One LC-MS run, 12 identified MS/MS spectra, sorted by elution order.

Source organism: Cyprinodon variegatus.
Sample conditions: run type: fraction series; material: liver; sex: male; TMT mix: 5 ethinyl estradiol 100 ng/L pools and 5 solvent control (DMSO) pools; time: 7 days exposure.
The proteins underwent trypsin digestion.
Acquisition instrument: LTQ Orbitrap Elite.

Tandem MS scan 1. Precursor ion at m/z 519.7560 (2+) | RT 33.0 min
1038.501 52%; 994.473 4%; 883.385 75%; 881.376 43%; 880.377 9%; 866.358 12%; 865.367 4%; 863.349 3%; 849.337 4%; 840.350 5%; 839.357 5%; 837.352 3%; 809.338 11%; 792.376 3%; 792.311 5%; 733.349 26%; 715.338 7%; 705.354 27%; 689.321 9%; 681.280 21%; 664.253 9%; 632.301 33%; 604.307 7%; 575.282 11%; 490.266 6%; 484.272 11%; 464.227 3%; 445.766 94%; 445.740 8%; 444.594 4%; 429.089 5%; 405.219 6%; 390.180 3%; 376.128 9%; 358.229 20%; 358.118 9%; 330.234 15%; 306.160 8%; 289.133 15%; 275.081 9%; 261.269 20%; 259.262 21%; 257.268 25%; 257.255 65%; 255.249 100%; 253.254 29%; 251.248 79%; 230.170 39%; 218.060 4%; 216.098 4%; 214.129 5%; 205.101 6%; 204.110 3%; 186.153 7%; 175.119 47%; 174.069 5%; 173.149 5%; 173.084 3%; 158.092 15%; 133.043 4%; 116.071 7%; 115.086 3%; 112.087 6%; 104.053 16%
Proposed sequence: (tmt)-QC(cam)GGTMR, firm
Formula: C37[13C]4H72N13[15N]O13S2; Cleavages seen: 5 of 6; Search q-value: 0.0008
Ions assigned:
1038.501  precursor
175.119  y1
230.170  whole tag
632.301  b4
705.354  a5
733.349  b5
681.280  y6
358.229  b1
104.053  immonium M
158.092  y1-NH3
330.234  a1
289.133  y2-NH3
575.282  b3
664.253  y6-NH3
376.128  int(C(cam)GGT)
275.081  int(C(cam)GG)
306.160  y2
715.338  b5-H2O
604.307  a4
490.266  a2
112.087  immonium R-NH3
133.043  immonium C(cam)
216.098  int(GGT)
464.227  y4
390.180  y3-NH3

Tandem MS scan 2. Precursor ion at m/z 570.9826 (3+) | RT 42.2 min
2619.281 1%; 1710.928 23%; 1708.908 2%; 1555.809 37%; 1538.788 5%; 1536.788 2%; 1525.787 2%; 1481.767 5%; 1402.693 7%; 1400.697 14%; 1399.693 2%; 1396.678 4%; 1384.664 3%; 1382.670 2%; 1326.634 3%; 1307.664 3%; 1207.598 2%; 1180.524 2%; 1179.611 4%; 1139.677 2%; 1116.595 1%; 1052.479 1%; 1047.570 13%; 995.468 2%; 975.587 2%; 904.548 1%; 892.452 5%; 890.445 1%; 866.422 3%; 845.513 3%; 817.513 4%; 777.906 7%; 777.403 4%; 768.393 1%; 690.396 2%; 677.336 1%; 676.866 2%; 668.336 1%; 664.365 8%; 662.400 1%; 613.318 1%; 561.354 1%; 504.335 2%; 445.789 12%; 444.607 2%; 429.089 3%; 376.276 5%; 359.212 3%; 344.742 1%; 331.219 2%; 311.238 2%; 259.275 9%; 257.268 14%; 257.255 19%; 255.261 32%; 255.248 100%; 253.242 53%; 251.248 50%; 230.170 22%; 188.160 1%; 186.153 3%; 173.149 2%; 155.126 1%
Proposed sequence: (tmt)-EK(tmt)ESDC(cam)QK(tmt), good
Formula: C63[13C]12H126N15[15N]3O24S; Cleavages seen: 6 of 7; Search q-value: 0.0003
Ions assigned:
1710.928  precursor
230.170  whole tag
1047.570  b5
664.365  y3
376.276  y1
1179.611  a6
817.513  a3
359.212  b1
866.422  y5
845.513  b3
1207.598  b6
995.468  y6
676.866  y7++
504.335  y2
331.219  a1
668.336  b7++

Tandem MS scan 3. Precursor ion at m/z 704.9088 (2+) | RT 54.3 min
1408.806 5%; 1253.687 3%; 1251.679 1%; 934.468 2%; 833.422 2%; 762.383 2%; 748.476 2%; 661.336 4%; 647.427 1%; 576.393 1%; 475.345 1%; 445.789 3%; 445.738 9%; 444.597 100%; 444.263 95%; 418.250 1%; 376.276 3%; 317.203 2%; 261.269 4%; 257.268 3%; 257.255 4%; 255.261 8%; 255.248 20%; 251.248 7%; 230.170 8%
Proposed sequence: (tmt)-STQDTATVK(tmt), good
Formula: C54[13C]8H107N13[15N]2O21; Cleavages seen: 7 of 8; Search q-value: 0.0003
Ions assigned:
230.170  whole tag
1408.806  precursor
661.336  b4
376.276  y1
934.468  b7
833.422  b6
762.383  b5
317.203  b1
748.476  y5
576.393  y3
475.345  y2
647.427  y4
418.250  b2

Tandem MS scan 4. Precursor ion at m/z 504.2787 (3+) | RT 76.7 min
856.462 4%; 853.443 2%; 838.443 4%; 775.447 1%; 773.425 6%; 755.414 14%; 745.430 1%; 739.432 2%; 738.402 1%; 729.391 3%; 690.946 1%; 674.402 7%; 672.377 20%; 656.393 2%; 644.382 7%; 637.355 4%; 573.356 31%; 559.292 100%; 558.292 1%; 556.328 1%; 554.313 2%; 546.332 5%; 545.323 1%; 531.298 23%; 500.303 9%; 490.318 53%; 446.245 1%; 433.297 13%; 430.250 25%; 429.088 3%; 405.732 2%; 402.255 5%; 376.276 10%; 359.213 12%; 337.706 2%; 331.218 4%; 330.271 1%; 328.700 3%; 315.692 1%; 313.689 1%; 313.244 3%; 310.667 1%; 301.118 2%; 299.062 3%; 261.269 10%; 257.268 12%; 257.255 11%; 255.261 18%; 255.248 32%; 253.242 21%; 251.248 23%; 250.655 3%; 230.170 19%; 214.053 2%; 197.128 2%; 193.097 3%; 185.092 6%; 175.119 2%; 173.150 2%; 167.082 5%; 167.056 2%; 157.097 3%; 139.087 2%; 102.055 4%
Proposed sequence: (tmt)-EAEITTM(ox)GGK(tmt), firm
Formula: C58[13C]8H113N13[15N]2O22S; Cleavages seen: 9 of 9; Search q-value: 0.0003
Ions assigned:
559.292  b3
490.318  y3
573.356  y4-CH4SO
430.250  b2
531.298  a3
672.377  b4
230.170  whole tag
755.414  b5-H2O
433.297  y2
359.213  b1
376.276  y1
644.382  a4
674.402  y5-CH4SO
773.425  b5
402.255  a2
856.462  b6-H2O
637.355  y4
102.055  immonium E
331.218  a1
310.667  y4-NH3++
775.447  y6-CH4SO
738.402  y5
745.430  a5

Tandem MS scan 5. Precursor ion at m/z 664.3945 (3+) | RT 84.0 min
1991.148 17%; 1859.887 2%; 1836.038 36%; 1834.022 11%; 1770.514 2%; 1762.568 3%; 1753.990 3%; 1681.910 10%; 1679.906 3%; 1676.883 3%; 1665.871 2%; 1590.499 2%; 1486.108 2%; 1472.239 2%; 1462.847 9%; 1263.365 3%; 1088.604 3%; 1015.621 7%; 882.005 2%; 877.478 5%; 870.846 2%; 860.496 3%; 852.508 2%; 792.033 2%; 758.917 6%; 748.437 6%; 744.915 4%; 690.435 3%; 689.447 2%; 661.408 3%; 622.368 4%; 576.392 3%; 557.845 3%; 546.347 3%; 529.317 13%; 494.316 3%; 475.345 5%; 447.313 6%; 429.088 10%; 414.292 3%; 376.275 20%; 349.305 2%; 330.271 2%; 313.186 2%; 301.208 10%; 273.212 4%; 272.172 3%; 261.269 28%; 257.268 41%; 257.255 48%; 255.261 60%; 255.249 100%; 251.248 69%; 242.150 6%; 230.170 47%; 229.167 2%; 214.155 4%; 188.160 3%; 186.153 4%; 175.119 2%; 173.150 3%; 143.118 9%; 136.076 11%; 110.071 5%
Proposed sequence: (tmt)-AIDK(tmt)EVESGEVK(tmt), good
Formula: C79[13C]12H154N17[15N]3O28; Cleavages seen: 9 of 11; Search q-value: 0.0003
Ions assigned:
230.170  whole tag
376.275  y1
1991.148  precursor
529.317  b3
301.208  b1
1462.847  y9
1015.621  b5
748.437  y5
758.917  b10++
475.345  y2
877.478  y6
622.368  b7++
273.212  a1
414.292  b2
661.408  y4
557.845  b6++

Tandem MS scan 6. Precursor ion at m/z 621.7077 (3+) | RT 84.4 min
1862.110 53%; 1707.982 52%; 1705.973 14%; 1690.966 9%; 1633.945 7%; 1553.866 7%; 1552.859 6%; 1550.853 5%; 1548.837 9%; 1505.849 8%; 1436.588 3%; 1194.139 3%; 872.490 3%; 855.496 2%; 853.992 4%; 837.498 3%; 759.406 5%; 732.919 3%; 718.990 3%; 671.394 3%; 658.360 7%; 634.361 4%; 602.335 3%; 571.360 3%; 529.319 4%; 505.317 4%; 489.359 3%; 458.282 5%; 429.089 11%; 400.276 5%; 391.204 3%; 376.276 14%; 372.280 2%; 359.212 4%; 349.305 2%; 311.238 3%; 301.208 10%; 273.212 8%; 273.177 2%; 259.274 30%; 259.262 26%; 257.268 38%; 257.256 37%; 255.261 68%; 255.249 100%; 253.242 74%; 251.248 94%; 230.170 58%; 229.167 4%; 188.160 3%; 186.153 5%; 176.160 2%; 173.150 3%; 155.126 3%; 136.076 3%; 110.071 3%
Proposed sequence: (tmt)-AVEETLK(tmt)EEK(tmt), good
Formula: C74[13C]12H146N15[15N]3O26; Cleavages seen: 9 of 9; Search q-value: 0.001
Ions assigned:
230.170  whole tag
376.276  y1
301.208  b1
273.212  a1
658.360  b4
400.276  b2
759.406  b5
634.361  y3
505.317  y2
529.319  b3
872.490  b6
372.280  a2

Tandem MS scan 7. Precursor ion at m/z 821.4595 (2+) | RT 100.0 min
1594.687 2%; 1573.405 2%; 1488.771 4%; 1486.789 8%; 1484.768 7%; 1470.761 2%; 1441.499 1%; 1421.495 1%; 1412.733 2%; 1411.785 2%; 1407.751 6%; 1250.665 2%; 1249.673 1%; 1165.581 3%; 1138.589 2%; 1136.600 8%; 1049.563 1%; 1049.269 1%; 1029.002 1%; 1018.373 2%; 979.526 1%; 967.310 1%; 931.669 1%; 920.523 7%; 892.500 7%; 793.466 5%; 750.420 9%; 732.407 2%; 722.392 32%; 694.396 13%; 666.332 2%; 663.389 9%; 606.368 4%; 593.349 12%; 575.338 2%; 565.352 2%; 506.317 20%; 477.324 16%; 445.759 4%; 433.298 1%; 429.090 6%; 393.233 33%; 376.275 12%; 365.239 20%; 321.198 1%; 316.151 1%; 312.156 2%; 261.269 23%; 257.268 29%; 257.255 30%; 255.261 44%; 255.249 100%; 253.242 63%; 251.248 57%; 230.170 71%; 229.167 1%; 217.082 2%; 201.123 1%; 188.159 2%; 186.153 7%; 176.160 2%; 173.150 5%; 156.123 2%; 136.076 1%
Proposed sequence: (tmt)-YLSEVASGETK(tmt), firm
Formula: C67[13C]8H122N14[15N]2O24; Cleavages seen: 9 of 10; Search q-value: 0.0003
Ions assigned:
230.170  whole tag
393.233  b1
722.392  b4
365.239  a1
506.317  b2
477.324  y2
694.396  a4
376.275  y1
593.349  b3
663.389  y4
750.420  y5
1136.600  y9
920.523  y7
892.500  b6
606.368  y3
1165.581  b9
732.407  y5-H2O
565.352  a3
575.338  b3-H2O
1049.563  y8
136.076  immonium Y
316.151  int(SEV)
1249.673  y10
979.526  b7

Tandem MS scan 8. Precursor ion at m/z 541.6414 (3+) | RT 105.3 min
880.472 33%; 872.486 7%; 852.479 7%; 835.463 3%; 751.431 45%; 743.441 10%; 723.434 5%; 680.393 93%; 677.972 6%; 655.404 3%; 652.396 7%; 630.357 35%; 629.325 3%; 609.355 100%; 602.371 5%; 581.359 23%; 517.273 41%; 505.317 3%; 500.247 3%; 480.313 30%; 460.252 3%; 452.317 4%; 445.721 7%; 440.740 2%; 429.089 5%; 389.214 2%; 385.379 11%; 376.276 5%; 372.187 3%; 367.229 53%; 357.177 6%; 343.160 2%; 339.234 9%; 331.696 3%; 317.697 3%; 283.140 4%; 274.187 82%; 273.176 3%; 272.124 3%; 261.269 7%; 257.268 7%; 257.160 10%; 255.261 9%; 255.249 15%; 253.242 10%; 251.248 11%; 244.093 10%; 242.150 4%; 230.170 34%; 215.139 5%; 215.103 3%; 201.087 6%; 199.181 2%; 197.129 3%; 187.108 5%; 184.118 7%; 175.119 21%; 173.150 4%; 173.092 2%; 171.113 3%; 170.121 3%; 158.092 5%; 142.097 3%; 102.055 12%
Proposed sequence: (tmt)-HLEAAEILGADVR, firm
Formula: C68[13C]4H120N19[15N]O22; Cleavages seen: 12 of 12; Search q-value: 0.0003
Ions assigned:
609.355  b3
680.393  b4
274.187  y2
367.229  b1
751.431  b5
517.273  y5
630.357  y6
230.170  whole tag
880.472  b6
480.313  b2
581.359  a3
175.119  y1
102.055  immonium E
743.441  y7
244.093  int(GAD)
257.160  y2-NH3
339.234  a1
652.396  a4
184.118  b1++
852.479  a6
872.486  y8
357.177  int(LGAD)
201.087  int(EA)
187.108  int(DV-CO)
723.434  a5
158.092  y1-NH3
452.317  a2
242.150  int(LGA)
171.113  int(LG)
372.187  y3-NH3
272.124  int(EAA)
500.247  y5-NH3
460.252  y4
331.696  b4-H2O++
215.103  int(DV)
440.740  b6++
173.092  int(EA-CO)
389.214  y3
343.160  int(GADV)

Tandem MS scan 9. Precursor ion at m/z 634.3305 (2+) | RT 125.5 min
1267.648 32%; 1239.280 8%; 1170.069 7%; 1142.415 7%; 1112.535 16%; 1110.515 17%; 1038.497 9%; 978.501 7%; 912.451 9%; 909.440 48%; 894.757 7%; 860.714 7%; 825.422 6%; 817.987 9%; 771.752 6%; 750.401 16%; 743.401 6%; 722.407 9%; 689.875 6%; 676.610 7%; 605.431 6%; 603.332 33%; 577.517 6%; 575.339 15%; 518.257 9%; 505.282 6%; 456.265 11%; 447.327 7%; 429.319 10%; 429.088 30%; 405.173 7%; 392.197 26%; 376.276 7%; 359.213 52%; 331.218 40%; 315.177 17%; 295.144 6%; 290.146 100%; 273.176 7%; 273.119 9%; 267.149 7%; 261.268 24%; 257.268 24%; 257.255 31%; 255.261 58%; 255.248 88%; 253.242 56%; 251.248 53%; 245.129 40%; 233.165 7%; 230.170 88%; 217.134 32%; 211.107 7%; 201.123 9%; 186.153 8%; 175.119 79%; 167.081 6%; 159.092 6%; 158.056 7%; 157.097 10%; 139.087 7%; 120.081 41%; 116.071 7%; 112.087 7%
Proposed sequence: (tmt)-EPFFLDDR, firm
Formula: C56[13C]4H87N12[15N]O17; Cleavages seen: 7 of 7; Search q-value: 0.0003
Ions assigned:
290.146  y2
230.170  whole tag
175.119  y1
359.213  b1
909.440  y7
120.081  immonium F
331.218  a1
603.332  b3
1267.648  precursor
392.197  int(PFF)
750.401  b4
575.339  a3
456.265  b2
273.119  y2-NH3
518.257  y4
722.407  a4
978.501  b6
112.087  immonium R-NH3
405.173  y3
505.282  int(PFFL)

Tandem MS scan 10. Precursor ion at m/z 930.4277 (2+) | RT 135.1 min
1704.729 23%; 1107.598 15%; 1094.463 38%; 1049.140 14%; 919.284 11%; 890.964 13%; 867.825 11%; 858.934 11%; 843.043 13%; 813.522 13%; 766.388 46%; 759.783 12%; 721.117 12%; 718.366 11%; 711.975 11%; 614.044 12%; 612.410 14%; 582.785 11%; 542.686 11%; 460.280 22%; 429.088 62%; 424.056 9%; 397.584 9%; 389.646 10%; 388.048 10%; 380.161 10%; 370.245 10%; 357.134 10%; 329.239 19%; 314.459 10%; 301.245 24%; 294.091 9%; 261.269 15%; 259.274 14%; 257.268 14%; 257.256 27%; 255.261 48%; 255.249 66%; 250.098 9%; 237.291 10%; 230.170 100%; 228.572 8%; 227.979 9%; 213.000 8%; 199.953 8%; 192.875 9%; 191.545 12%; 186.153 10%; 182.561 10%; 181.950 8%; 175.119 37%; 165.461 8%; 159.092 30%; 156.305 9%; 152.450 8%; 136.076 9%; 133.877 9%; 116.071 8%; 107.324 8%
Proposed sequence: (tmt)-VMEETC(cam)DYLWER, good
Formula: C78[13C]4H123N18[15N]O26S2; Cleavages seen: 5 of 11; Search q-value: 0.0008
Ions assigned:
230.170  whole tag
766.388  y5
1094.463  b7
175.119  y1
159.092  immonium W
301.245  a1
460.280  b2
329.239  b1
718.366  b4
136.076  immonium Y

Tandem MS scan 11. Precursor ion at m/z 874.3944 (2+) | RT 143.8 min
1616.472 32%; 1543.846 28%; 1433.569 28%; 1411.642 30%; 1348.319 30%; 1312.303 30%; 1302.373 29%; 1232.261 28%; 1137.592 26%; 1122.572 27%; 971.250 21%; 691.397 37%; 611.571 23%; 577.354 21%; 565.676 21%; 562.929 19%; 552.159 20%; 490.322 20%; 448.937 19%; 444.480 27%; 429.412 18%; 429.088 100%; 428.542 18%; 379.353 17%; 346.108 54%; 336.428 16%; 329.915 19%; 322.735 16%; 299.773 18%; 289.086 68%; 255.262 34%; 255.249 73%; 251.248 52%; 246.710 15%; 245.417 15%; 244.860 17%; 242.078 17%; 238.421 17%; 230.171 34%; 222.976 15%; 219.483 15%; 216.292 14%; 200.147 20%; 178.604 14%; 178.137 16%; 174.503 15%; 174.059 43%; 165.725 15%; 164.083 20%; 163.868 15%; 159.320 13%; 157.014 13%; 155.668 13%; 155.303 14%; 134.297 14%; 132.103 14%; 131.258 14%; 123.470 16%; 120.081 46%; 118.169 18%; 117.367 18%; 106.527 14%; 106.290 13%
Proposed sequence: (ac)-MDGFGSDFSAGGSGGK(tmt), good
Formula: C71[13C]4H111N18[15N]O27S; Cleavages seen: 6 of 15; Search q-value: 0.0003
Ions assigned:
289.086  b2
346.108  b3
120.081  immonium F
174.059  b1
691.397  y6
230.171  whole tag
577.354  y4
490.322  y3

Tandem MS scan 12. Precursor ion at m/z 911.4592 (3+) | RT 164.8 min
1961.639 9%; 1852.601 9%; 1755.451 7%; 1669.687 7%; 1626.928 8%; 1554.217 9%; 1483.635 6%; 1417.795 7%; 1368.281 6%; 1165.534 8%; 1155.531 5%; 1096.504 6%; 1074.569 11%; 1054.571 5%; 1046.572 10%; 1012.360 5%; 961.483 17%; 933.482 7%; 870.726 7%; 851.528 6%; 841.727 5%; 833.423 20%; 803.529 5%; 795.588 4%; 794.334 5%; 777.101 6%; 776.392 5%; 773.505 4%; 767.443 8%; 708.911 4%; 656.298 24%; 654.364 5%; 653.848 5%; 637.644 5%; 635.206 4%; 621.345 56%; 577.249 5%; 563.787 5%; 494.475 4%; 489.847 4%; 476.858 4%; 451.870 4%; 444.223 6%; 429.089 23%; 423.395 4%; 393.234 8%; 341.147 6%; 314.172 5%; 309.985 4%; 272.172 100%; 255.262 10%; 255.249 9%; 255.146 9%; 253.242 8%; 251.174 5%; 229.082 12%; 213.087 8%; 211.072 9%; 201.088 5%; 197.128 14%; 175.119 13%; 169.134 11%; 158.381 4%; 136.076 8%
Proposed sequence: (tmt)-YIDPDQLPVVYGGTLTDPDGDPR, good
Formula: C119[13C]4H187N28[15N]O41; Cleavages seen: 9 of 22; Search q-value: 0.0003
Ions assigned:
272.172  y2
621.345  b3
656.298  y6
833.423  b5
961.483  b6
197.128  int(PV)
175.119  y1
169.134  int(PV-CO)
1074.569  b7
1046.572  a7
255.146  y2-NH3
393.234  b1
136.076  immonium Y
213.087  int(DP)
933.482  a6
444.223  y4
341.147  int(PDQ)